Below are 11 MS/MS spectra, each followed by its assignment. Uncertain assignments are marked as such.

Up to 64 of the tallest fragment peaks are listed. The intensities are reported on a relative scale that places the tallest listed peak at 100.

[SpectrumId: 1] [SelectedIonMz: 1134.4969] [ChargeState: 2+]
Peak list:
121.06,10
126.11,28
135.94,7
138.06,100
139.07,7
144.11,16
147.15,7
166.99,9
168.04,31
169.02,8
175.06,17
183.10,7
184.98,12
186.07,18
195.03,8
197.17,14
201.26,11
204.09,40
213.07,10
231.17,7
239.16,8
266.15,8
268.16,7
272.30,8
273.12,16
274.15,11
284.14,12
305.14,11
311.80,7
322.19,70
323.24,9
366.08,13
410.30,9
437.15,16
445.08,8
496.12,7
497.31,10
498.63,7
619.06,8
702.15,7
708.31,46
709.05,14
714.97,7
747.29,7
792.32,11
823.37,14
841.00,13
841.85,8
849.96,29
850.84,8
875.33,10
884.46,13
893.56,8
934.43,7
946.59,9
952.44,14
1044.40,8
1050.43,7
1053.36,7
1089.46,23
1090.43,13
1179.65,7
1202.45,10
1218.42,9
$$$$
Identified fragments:
* 322.19 = y2
* 708.31 = y6
* 1089.46 = y9
* 175.06 = y1
* 437.15 = y3
* 823.37 = y7
* 952.44 = y8
* 1090.43 = y9+i
* 284.14 = b3-H3PO4
* 305.14 = y2-NH3
* 201.26 = b2
* 1202.45 = y10
* 893.56 = y16^2
* 747.29 = b7-NH3
* 934.43 = y8-H2O
* 183.10 = b2-H2O
* 1179.65 = b11
Top candidate: LST(ph)TPSPTNSLHEDGVDDFR
Posterior probability: 30%
Other contenders: LSTTPSPT(ph)NSLHEDGVDDFR (prob. 20%); LSTT(ph)PSPTNSLHEDGVDDFR (prob. 15%); LSTTPSPTNS(ph)LHEDGVDDFR (prob. 15%)
The site of the modification is ambiguous.

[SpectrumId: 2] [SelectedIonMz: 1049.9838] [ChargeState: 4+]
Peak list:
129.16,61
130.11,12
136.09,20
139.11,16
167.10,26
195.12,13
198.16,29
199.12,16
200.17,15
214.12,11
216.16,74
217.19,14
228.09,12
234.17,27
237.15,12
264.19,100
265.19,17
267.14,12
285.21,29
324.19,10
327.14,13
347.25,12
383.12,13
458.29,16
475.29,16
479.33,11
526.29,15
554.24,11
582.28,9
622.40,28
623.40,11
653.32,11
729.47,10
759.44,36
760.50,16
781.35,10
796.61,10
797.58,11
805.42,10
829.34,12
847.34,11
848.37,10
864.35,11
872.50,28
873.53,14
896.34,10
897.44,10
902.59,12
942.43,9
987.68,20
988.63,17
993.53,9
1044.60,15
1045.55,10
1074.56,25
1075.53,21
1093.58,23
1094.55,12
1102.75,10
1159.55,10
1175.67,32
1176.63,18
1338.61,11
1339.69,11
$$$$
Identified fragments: none made
Top candidate: unknown

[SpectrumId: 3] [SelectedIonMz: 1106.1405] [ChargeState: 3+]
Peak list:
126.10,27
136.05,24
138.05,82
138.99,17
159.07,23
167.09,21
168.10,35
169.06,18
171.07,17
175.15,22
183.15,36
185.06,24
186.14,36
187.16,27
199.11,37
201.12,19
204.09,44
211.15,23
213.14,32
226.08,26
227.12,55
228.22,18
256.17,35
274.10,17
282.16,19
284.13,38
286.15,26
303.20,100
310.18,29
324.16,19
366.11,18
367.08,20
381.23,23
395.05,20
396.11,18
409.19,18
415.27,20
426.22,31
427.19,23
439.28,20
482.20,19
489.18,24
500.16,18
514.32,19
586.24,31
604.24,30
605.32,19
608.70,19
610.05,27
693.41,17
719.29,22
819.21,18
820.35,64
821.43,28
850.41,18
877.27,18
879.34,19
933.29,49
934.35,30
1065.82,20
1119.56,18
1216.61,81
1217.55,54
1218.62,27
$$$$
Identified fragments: none made
Top candidate: unidentified

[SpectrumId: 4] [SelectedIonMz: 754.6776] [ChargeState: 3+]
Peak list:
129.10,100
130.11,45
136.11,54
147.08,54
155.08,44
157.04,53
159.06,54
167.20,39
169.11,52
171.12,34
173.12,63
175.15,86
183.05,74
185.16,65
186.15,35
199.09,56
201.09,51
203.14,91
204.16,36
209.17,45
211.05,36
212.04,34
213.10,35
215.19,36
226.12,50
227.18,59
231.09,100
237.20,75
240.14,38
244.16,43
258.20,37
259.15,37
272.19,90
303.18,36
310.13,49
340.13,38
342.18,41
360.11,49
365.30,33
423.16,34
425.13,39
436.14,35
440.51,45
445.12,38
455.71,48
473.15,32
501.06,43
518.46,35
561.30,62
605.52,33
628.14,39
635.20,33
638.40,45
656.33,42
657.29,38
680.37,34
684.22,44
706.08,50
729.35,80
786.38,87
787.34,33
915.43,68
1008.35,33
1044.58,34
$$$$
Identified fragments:
* 231.09 = b2
* 203.14 = a2
* 786.38 = y8
* 175.15 = y1
* 729.35 = y7
* 915.43 = y9
* 561.30 = y5
* 360.11 = b3
* 628.14 = y12^2
* 303.18 = y3
* 1044.58 = b19^2 or y10
* 1008.35 = b8
* 787.34 = y8+i
* 473.15 = b4
Top candidate: TEEIKT(ph)PEPLEEGPAEEAGR
Posterior probability: 99%
Other contenders: none close

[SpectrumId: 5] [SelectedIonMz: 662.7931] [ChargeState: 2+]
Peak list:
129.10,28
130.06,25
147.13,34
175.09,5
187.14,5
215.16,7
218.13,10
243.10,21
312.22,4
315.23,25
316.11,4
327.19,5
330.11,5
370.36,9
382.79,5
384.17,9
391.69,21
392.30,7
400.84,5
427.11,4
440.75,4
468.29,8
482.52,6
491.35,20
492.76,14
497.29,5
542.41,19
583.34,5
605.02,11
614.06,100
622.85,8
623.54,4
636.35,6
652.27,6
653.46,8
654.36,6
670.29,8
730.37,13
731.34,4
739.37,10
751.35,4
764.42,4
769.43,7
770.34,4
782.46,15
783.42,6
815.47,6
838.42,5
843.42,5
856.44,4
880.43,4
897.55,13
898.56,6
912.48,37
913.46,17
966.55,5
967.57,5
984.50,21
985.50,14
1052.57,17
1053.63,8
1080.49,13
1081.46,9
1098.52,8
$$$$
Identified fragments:
* 614.06 = precursor-H3PO4^2
* 912.48 = y9-H3PO4 or b10-H3PO4
* 147.13 = y1
* 129.10 = y1-H2O
* 315.23 = y3 or b4
* 391.69 = y7^2
* 782.46 = y7
* 1080.49 = b12-H3PO4
* 1081.46 = b11
* 653.46 = b7-H2O
* 636.35 = y6-H2O
* 187.14 = b2
* 838.42 = b8
* 764.42 = y7-H2O
Top candidate: EGAGEVQS(ph)TAAPK
Posterior probability: 60%
Other contenders: EGAGEVQST(ph)AAPK (prob. 40%)
The site of the modification is ambiguous.

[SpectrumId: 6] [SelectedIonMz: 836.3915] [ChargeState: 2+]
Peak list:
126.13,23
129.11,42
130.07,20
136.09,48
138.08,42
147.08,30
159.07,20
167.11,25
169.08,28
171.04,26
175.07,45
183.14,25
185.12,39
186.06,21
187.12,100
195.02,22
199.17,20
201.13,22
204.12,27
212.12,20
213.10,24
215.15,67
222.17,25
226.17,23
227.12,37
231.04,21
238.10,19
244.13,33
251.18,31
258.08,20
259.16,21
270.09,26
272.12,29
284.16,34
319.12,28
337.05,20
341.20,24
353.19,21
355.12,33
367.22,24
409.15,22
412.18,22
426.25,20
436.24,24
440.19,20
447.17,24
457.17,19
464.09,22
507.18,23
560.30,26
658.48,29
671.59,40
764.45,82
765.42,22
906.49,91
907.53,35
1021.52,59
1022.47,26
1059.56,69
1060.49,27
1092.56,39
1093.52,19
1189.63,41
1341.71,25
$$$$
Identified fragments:
* 187.12 = a2
* 906.49 = y9
* 764.45 = y7
* 215.15 = b2
* 1021.52 = y10
* 175.07 = y1
* 1189.63 = y12
* 1092.56 = y11
* 907.53 = y9+i
* 244.13 = y2-H2O
* 319.12 = y3
* 560.30 = y5
* 1022.47 = y10+i
* 447.17 = y4
* 765.42 = y7+i
* 1093.52 = y11+i
Top candidate: TLTS(ph)PADAAGFLQGSR
Posterior probability: 70%
Other contenders: TLT(ph)SPADAAGFLQGSR (prob. 25%)
The site of the modification is ambiguous.

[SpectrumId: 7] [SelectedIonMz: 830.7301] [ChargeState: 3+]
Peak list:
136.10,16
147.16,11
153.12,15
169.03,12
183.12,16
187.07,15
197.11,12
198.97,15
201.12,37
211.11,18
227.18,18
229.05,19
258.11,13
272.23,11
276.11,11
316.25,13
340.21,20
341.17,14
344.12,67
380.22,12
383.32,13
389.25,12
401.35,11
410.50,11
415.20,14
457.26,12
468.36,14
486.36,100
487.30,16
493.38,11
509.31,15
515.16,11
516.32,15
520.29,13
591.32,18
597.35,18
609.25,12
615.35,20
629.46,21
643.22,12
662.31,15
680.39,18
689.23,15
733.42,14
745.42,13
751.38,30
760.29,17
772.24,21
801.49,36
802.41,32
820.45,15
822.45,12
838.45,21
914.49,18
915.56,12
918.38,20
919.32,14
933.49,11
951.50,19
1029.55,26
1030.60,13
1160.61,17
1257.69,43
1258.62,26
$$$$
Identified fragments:
* 486.36 = y4
* 344.12 = a3
* 1257.69 = y11
* 801.49 = y7
* 751.38 = b8-H3PO4
* 1029.55 = y9
* 1258.62 = y11+i
* 629.46 = y11^2
* 838.45 = b9-H3PO4
* 615.35 = y5
* 918.38 = b9-H2O
* 951.50 = b10-H3PO4
* 597.35 = y5-H2O
* 680.39 = b7-H3PO4
* 914.49 = y8
* 1160.61 = y10
* 487.30 = y4+i
* 919.32 = b9-H2O+i
* 468.36 = y4-H2O
* 1030.60 = y9+i
* 609.25 = b6-H3PO4
* 915.56 = y8+i
* 389.25 = y3
* 401.35 = y7^2
* 276.11 = y2
* 147.16 = y1
Top candidate: ELES(ph)PAAASLLAPMDLGEEPLEK
Posterior probability: 99%
Other contenders: none close

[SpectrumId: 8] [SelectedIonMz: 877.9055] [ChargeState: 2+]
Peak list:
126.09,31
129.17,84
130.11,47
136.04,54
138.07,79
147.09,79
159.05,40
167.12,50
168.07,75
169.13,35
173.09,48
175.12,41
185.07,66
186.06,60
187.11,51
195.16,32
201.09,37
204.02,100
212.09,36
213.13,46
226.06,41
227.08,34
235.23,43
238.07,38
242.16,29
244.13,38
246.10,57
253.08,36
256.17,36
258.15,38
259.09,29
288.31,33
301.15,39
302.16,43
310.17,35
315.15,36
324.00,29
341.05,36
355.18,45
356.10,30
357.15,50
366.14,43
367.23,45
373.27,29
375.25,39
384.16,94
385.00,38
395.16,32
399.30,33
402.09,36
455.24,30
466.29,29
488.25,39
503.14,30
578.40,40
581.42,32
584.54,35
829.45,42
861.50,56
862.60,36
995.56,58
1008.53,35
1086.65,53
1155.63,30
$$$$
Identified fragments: none made
Top candidate: not identified

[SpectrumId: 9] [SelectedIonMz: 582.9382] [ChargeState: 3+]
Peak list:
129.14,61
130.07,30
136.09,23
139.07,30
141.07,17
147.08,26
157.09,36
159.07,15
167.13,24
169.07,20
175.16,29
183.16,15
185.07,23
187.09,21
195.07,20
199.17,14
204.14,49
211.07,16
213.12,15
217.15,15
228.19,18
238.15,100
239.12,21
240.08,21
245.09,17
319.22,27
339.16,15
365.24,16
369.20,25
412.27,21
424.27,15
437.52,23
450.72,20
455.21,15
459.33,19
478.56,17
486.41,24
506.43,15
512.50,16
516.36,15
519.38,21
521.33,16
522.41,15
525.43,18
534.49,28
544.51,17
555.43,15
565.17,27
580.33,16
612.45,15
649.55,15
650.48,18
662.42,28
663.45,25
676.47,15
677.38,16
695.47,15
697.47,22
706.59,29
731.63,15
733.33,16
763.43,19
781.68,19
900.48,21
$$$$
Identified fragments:
* 238.15 = b3-H3PO4
* 129.14 = y1-H2O
* 204.14 = y2
* 706.59 = y12^2
* 662.42 = y6
* 319.22 = y3
* 565.17 = y5
* 147.08 = y1
* 167.13 = b2-H3PO4
* 519.38 = y9^2
* 900.48 = y8
* 187.09 = y2-NH3
* 450.72 = y8^2
* 763.43 = y7
* 424.27 = b7^2
Top candidate: S(ph)PAINFHHTPFVDGK
Posterior probability: 99%
Other contenders: none close

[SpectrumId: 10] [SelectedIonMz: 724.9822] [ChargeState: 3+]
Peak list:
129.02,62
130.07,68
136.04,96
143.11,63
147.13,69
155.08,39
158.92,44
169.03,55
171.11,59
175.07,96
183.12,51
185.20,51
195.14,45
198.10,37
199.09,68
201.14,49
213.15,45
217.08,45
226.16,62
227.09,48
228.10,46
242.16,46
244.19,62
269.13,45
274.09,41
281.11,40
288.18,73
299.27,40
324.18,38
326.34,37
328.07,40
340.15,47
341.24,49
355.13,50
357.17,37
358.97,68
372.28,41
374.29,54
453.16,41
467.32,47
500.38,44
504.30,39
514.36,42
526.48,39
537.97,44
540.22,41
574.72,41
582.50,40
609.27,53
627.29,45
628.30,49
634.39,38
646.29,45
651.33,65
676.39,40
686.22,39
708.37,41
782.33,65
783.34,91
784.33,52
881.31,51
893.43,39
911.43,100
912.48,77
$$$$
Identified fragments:
* 911.43 = y7
* 175.07 = y1
* 783.34 = b8-H3PO4
* 288.18 = y2
* 651.33 = y5
* 782.33 = y6
* 244.19 = b2
* 784.33 = b8-H3PO4+i
* 881.31 = b8
Top candidate: KDS(ph)NGPSDPGGGIEMSEFIR
Posterior probability: 70%
Other contenders: KDSNGPS(ph)DPGGGIEMSEFIR (prob. 25%)
The site of the modification is ambiguous.

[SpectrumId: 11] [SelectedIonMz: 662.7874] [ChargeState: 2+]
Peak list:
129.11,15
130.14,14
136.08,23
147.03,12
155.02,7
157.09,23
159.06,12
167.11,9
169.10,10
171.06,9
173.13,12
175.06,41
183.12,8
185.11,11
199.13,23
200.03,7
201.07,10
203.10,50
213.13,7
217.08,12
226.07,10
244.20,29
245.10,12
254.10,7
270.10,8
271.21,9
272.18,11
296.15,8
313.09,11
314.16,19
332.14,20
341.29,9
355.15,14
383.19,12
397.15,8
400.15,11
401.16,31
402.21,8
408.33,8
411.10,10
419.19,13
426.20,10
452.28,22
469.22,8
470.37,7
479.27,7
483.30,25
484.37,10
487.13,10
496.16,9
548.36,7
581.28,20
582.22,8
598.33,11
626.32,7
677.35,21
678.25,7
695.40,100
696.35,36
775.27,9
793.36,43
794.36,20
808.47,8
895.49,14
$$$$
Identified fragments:
* 695.40 = y7-H3PO4
* 203.10 = b2
* 793.36 = y7
* 175.06 = a2
* 696.35 = y6
* 401.16 = b4-H2O
* 244.20 = y2
* 483.30 = y5-H3PO4
* 332.14 = b3
* 794.36 = y7+i
* 581.28 = y5
* 314.16 = b3-H2O
* 129.11 = y1-H2O
* 895.49 = y9-H3PO4
* 419.19 = b4
* 147.03 = y1
* 185.11 = b2-H2O
* 598.33 = y6-H3PO4
* 484.37 = y5-H3PO4+i
* 411.10 = y3
* 808.47 = y8-H3PO4
* 582.22 = y5+i
* 402.21 = b4-H2O+i
* 397.15 = y7^2
Top candidate: SDESLPDGLS(ph)PK
Posterior probability: 99%
Other contenders: none close

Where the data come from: Sample: Mus musculus. MS instrument: Orbitrap Fusion Lumos. Fragment m/z values are accurate only to about 0.5.